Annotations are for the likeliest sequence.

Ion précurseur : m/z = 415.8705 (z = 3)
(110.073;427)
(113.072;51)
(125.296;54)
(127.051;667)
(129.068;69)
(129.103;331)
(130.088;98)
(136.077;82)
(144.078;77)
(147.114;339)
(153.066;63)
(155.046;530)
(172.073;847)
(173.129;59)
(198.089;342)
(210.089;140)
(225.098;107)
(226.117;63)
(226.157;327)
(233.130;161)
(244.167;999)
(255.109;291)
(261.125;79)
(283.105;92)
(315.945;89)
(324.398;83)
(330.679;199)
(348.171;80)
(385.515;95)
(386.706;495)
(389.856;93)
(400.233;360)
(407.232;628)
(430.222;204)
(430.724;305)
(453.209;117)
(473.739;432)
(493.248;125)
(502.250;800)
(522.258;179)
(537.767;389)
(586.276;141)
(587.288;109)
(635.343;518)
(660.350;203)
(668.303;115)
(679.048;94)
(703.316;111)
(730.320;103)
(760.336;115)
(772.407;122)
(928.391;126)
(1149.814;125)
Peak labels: {"y1": 147.11, "y2": 244.17, "y3": 407.23, "y4": 522.26, "y5": 635.34, "y6": 772.41, "y6 2+": 386.71, "y7 2+": 430.22, "y8 2+": 473.74, "y9 2+": 502.25, "y10 2+": 537.77, "b2": 172.07, "y1-H2O": 129.10, "y1-NH3": 130.09, "y2-H2O": 226.16, "y9-H2O 2+": 493.25, "y11-NH3 2+": 586.28, "b2-NH3": 155.05, "b3-H2O": 225.10, "b4-NH3": 283.11, "a2": 144.08, "int. AG": 129.07, "int. YP-CO": 233.13, "int. YP": 261.13, "immonium H": 110.07, "immonium Y": 136.08}
First choice: GNAGSSHLDYPK (0.99)
Molecular formula: C53H80N16O19 | Theoretical neutral mass: 1244.5786 Da | Taxon: Homo sapiens | Neutral mass: 1244.590 Da | Residues the ladder does not order: G1-N2

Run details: Organism(s): Homo sapiens. The fragments were produced by HCD.